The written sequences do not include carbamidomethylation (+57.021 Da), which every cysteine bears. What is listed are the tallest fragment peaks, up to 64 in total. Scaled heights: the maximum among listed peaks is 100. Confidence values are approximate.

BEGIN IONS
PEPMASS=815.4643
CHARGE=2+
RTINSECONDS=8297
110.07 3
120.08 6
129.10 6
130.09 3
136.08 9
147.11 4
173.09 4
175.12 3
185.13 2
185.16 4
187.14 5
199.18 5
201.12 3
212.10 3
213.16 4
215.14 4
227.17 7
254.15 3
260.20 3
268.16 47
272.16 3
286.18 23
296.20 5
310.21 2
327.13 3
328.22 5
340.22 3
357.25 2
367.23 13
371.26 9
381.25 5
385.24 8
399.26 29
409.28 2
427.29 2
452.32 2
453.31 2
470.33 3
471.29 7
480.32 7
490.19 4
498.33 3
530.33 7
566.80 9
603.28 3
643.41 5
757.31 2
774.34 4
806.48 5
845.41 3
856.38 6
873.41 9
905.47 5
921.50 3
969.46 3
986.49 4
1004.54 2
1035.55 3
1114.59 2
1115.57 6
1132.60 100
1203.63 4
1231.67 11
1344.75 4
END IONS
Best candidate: ATILVPNDYLGNVIK
Chance of being right: 99%
Alternative assignments: none
Theoretical neutral mass: 1628.9138 Da
Precursor mass error: +0.2 ppm
Share of listed intensity explained: 77%
Observed mass: 1628.914 Da
Annotated peaks:
129.10  y1-H2O
130.09  y1-NH3
136.08  Y immonium
147.11  y1
173.09  b2
185.16  internal-LV-CO
187.14  internal-TI-CO
199.18  internal-IL-CO
212.10  internal-PN
213.16  internal-LV
215.14  internal-TI
227.17  internal-IL
260.20  y2
268.16  b3-H2O
286.18  b3
310.21  internal-LVP
327.13  internal-PND
328.22  internal-TIL
371.26  a4
381.25  b4-H2O
399.26  b4
427.29  internal-TILV
470.33  a5
480.32  b5-H2O
490.19  internal-PNDY
498.33  b5
530.33  y5
566.80  y10^2+
603.28  internal-PNDYL
643.41  y6
806.48  y7
921.50  y8
1035.55  y9
1114.59  y10-H2O
1115.57  y10-NH3
1132.60  y10
1231.67  y11
1344.75  y12

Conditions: Experimental condition: organism: microbial mat metagenome (Epsilon- and Gammaproteobacteria); material: filamentous microbial biofilm; setting: shallow-water marine gas vent, about 3 m depth; extract: total protein, Laemmli buffer and urea, in-gel trypsin digest; method: label-free nanoLC-MS/MS, C18, Q Exactive HF, data-dependent acquisition. The protease used was trypsin.